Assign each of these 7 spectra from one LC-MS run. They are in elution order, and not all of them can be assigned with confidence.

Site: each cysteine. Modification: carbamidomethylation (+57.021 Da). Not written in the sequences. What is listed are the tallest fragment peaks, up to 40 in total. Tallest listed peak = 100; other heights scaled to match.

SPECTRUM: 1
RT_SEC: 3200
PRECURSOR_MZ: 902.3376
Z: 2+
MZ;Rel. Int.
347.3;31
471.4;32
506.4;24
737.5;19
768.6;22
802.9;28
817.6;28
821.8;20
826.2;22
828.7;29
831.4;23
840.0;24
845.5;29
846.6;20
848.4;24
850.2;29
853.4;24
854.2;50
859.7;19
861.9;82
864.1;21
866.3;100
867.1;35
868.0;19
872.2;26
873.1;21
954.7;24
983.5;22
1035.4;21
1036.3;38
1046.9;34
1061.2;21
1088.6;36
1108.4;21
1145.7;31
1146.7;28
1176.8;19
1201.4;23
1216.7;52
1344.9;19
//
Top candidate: DACLQAGCCFDDTDR, confident
Ions assigned: 1216.7 (y10), 1088.6 (y8), 347.3 (b3), 1145.7 (y9), 1146.7 (y9 13C), 506.4 (y4), 768.6 (y6)

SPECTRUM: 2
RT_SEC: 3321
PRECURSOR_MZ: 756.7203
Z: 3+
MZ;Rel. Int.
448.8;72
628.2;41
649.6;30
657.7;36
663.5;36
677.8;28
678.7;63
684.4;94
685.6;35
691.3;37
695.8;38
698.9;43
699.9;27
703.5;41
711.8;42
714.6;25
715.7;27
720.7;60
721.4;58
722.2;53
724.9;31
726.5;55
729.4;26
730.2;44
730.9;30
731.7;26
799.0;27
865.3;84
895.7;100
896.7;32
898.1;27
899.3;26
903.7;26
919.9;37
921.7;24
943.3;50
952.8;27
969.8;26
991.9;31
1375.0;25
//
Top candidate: AILELSEDGEKSTPNPGVNAAR, probable
Ions assigned: 895.7 (y9), 684.4 (y7), 865.3 (y17^2), 919.9 (b18^2), 657.7 (y19^3), 685.6 (y7 13C), 896.7 (y9 13C), 921.7 (y18^2)

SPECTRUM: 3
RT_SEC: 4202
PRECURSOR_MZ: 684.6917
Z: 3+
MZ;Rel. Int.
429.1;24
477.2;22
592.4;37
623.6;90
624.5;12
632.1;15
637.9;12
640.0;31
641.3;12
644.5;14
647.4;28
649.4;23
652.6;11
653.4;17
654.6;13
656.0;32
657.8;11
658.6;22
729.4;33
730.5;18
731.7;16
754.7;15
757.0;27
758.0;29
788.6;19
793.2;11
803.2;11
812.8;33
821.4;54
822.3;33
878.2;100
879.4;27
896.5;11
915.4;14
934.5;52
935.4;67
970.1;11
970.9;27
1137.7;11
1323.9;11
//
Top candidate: LALLEERIAQWHDQSSR, confident
Ions assigned: 878.2 (y14^2), 623.6 (y15^3), 821.4 (y13^2), 934.5 (y15^2), 592.4 (y5), 729.4 (y6), 647.4 (y16^3), 757.0 (y12^2), 477.2 (y4), 788.6 (b13^2), 730.5 (y6 13C), 653.4 (b11-H2O^2), 915.4 (y7), 970.1 (y16^2), 1137.7 (b10), 1323.9 (b11)

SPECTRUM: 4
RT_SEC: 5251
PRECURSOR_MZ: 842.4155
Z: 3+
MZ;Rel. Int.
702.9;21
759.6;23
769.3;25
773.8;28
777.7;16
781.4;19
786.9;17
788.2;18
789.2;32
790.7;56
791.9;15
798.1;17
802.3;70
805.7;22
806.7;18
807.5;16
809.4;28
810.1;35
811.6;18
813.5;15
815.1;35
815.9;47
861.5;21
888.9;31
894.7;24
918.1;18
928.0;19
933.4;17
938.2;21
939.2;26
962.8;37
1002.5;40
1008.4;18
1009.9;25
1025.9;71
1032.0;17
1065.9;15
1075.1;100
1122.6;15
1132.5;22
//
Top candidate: M(+15.99)DDPSEICLSEEISIPAIPHKK, probable
Ions assigned: 1025.9 (y18^2), 790.7 (y7), 861.5 (y15^2), 781.4 (y14^2), 918.1 (y16^2), 791.9 (y7 13C)

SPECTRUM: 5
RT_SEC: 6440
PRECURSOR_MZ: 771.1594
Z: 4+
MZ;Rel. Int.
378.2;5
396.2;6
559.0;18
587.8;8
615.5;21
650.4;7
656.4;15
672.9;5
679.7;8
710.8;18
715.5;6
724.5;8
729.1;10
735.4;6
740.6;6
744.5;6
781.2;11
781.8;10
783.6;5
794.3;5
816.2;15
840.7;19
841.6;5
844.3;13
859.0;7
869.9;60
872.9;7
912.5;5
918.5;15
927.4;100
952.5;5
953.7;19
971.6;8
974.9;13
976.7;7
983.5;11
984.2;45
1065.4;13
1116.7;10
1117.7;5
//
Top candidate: GIPKDVTELYLDGNQFTLVPKELSNYK, probable
Ions assigned: 927.4 (y16^2), 869.9 (y15^2), 615.5 (b11^2), 953.7 (b9), 840.7 (b8), 559.0 (b10^2), 710.8 (y18^3), 656.4 (y17^3), 974.9 (y17-H2O^2), 1065.4 (y18^2), 983.5 (y17^2), 1116.7 (b10), 971.6 (y25^3), 735.4 (y6-H2O), 841.6 (b8 13C), 672.9 (b12^2), 1117.7 (b10 13C)

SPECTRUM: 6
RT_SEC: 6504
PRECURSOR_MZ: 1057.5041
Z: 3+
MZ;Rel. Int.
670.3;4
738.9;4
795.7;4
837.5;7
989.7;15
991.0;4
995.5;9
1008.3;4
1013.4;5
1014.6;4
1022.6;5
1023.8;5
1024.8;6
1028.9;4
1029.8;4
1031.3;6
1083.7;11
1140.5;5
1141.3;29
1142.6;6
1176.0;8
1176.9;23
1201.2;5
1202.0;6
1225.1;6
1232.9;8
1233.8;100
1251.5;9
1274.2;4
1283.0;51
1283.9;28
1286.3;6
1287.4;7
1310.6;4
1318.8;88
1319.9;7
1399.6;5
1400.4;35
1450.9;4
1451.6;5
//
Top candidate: IGTTYAVNADSVFELLSYNM(+15.99)KGSGEASSSR, probable
Ions assigned: 1283.0 (y24^2), 989.7 (b10-NH3 or y18^2), 1176.0 (y22^2), 1232.9 (y23^2), 837.5 (y9), 1399.6 (y26^2), 1140.5 (y21^2), 738.9 (y14^2)

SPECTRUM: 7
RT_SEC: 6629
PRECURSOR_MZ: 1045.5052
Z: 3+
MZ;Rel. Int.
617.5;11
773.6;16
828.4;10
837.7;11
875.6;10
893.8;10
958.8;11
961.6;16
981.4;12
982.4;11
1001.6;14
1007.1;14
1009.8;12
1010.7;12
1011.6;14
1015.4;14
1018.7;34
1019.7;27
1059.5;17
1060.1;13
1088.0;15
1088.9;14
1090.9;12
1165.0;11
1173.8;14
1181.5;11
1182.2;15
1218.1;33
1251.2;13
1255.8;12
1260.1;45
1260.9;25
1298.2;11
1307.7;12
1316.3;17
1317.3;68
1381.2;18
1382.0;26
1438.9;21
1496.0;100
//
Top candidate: ISQAVHGAFMELSEDGIEMAGSTGVIEDIK, possible
Ions assigned: 1260.1 (b25^2), 1018.7 (y10), 1019.7 (y10 13C), 1059.5 (b20^2), 1316.3 (b26^2), 773.6 (y7), 961.6 (y9), 1088.0 (b21^2), 1001.6 (y10-NH3), 617.5 (y5), 1181.5 (b23^2), 893.8 (b17^2)

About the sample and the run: Source species: Gallus gallus. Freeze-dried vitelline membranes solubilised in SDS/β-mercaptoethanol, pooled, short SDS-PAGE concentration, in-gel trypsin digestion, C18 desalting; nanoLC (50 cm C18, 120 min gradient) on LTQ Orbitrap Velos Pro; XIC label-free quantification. The sample: strain: Lohmann Tradition laying hens; material: egg vitelline membrane; time: 0 days (freshly laid); treatment: none (freshly laid). Protease: trypsin. Instrument for these spectra: LTQ Orbitrap Velos. MS2 resolution: low (0.5 m/z tolerance).